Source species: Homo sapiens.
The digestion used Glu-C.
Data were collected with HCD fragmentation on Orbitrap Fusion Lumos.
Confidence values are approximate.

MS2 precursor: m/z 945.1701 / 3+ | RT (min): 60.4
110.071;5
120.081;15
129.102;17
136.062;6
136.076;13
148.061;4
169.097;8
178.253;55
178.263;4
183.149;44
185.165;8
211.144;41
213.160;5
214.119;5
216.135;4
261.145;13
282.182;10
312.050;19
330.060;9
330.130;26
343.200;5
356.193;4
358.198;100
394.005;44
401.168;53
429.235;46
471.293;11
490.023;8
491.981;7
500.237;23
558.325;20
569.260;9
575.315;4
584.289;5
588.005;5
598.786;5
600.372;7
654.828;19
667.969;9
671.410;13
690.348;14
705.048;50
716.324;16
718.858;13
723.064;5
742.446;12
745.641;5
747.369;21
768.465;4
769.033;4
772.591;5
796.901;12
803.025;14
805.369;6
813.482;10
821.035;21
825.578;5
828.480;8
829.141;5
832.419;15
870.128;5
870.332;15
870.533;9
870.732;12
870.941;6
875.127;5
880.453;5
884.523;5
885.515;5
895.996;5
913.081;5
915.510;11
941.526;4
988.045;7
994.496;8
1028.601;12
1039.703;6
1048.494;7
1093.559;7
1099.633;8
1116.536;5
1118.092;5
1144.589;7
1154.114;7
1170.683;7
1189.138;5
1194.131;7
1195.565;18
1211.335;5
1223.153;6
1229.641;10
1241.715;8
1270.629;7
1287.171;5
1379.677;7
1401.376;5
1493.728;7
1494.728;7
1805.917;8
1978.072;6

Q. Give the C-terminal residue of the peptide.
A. Glutamate, symbol E.

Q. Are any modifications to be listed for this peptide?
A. Yes, record acetylation on the N-terminus.

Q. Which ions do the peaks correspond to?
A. 148.061 -> y1; 261.145 -> y2; 358.198 -> y3; 429.235 -> y4; 828.480 -> y8; 915.510 -> y9; 1028.601 -> y10; 1099.633 -> y11; 1170.683 -> y12; 1241.715 -> y13; 330.130 -> b3; 401.168 -> b4; 500.237 -> b5; 805.369 -> b8; 1048.494 -> b10; 1195.565 -> b11; 654.828 -> b12^2; 1379.677 -> b13; 690.348 -> b13^2; 718.858 -> b14^2; 1493.728 -> b15; 747.369 -> b15^2; 796.901 -> b16^2; 832.419 -> b17^2; 1805.917 -> b19; 1118.092 -> b23^2; 569.260 -> b6-18; 716.324 -> b7-18; 1194.131 -> b25-18^2; 169.097 -> internal AP; 183.149 -> internal PI-28; 211.144 -> internal PI; 214.119 -> internal GGV; 216.135 -> internal SK; 282.182 -> internal API; 343.200 -> internal AAIS; 120.081 -> imm. F; 1494.728 -> b15+i

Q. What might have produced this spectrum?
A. (+42.01)-TDAAVSFAKDFLAGGVAAAISKTAVAPIE (prob. 0.99)

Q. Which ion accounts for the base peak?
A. The peak at m/z 358.198 belongs to y3, i.e. the last 3 residues (PIE), charge 1+.

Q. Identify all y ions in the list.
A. y1, y2, y3, y4, y8, y9, y10, y11, y12 and y13.

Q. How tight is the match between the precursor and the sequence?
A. That is an error of -0.9 ppm, since the calculated m/z is 945.1709.